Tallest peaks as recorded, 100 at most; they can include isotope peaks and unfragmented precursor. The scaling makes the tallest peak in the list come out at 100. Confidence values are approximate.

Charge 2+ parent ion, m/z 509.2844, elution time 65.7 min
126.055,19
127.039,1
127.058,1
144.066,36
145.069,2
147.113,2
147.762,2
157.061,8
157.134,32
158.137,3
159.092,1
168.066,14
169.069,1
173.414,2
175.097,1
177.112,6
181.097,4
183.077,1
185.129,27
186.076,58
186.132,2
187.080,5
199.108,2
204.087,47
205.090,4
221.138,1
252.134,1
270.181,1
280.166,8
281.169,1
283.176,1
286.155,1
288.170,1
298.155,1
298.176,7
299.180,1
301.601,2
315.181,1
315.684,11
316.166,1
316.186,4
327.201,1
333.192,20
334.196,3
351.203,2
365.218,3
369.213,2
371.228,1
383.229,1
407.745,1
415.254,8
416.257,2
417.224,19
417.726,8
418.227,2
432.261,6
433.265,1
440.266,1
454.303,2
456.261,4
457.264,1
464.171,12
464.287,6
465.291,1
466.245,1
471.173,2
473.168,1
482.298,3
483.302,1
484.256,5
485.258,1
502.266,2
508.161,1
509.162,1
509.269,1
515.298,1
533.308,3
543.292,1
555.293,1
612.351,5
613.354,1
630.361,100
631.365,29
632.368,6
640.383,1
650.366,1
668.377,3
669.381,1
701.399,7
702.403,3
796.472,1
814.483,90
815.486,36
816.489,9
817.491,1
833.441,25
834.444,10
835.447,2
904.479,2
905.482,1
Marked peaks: no ion series assigned
Peptide candidates: unassigned
Observed mass: 1016.554 Da

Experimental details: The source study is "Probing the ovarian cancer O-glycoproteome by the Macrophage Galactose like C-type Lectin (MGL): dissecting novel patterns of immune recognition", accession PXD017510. Species: Homo sapiens. Conditions of this sample: strain: OVCAR-3; material: secretome (conditioned culture medium); genotype: COSMC knockout (SimpleCell); medium: RPMI 1640 with 10% fetal calf serum; health: ovarian cancer; extract: VVA lectin weak affinity chromatography Tn-glycopeptide enrichment. Digested with trypsin. MS instrument: Orbitrap Fusion | fragmentation: HCD.